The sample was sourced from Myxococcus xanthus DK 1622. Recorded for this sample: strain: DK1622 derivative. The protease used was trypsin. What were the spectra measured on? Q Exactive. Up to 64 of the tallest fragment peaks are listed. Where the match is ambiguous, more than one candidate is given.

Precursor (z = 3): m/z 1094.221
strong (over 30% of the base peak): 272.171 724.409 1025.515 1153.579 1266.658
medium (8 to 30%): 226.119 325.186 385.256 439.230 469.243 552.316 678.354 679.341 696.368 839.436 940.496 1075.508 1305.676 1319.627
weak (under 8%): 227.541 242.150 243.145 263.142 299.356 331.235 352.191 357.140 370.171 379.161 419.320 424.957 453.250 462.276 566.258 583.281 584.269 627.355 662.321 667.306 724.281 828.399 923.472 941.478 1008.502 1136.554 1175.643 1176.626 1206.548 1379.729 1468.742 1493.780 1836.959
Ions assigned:
y6: 724.41
y8: 1025.52
y9: 1153.58
y10: 1266.66
y2: 272.17
y7: 839.44
b7: 696.37
int. PQ: 226.12
b7-NH3: 679.34
y3: 385.26
b5: 469.24
int. PQV: 325.19
int. PQVNL: 552.32
b9: 940.50
int. PQVN: 439.23
b7-H2O: 678.35
b9-NH3: 923.47
y9-NH3: 1136.55
b6-NH3: 566.26
int. PSGD: 357.14
y11: 1379.73
y12: 1493.78
b4: 370.17
b6: 583.28
int. PSGDVQ: 584.27
int. IQ: 242.15
int. TYN: 379.16
y5: 627.36
y8-NH3: 1008.50
Call: GSPQVNLPFPSGDVQTYNIIQWDPNQLPR (prob. 0.99)
Mods: none
Calculated mass: 3279.6313 Da
Explained intensity: 80%
Bonds covered: 15 of 28
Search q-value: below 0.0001
From protein: Uncharacterized protein (MXAN_5685, Q1D0K0)